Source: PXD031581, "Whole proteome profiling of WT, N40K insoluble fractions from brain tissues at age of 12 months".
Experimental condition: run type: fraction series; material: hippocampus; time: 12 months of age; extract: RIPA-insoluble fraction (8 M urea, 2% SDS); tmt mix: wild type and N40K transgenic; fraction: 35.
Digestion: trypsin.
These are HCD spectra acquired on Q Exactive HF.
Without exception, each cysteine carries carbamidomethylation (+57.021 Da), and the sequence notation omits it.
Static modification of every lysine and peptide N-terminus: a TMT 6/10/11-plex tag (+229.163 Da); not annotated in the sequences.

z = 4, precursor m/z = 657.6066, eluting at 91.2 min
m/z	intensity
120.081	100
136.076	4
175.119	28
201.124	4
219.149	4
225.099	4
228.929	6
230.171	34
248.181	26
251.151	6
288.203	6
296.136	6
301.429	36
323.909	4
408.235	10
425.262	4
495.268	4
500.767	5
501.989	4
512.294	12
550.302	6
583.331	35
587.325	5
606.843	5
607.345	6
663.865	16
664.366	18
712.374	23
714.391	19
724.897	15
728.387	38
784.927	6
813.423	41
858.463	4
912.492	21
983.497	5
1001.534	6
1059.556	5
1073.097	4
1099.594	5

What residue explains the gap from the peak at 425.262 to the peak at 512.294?
gap=87.032; residue=serine (S); residue mass=87.032

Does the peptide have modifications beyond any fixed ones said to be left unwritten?
None to report.

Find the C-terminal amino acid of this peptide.
Arginine, symbol R.

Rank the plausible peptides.
1) EIDRQEVINELFVTEASHLR	firm

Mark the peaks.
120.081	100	imm F
136.076	4	unknown
175.119	28	y(1)+
201.124	4	VT internal
219.149	4	unknown
225.099	4	SH internal
228.929	6	unknown
230.171	34	intact tag
248.181	26	unknown
251.151	6	HL internal
288.203	6	y(2)+
296.136	6	ASH internal
301.429	36	unknown
323.909	4	unknown
408.235	10	y(3)-NH3+
425.262	4	y(3)+
495.268	4	y(4)-NH3+
500.767	5	b(6)++
501.989	4	unknown
512.294	12	y(4)+
550.302	6	b(7)++
583.331	35	y(5)+
587.325	5	b(3)+
606.843	5	b(8)++
607.345	6	b(8)++ iso1
663.865	16	b(9)++
664.366	18	b(9)++ iso1
712.374	23	y(6)+
714.391	19	unknown
724.897	15	unknown
728.387	38	b(10)++
784.927	6	b(11)++
813.423	41	y(7)+
858.463	4	b(12)++
912.492	21	y(8)+
983.497	5	b(6)-NH3+
1001.534	6	unknown
1059.556	5	y(9)+
1073.097	4	unknown
1099.594	5	b(7)+

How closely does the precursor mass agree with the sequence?
Calculation gives m/z 657.6052, hence an error of +2.1 ppm.

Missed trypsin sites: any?
1: after R4.

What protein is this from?
Rho guanine nucleotide exchange factor 11 (Arhgef11, Q68FM7), residues 762 to 781.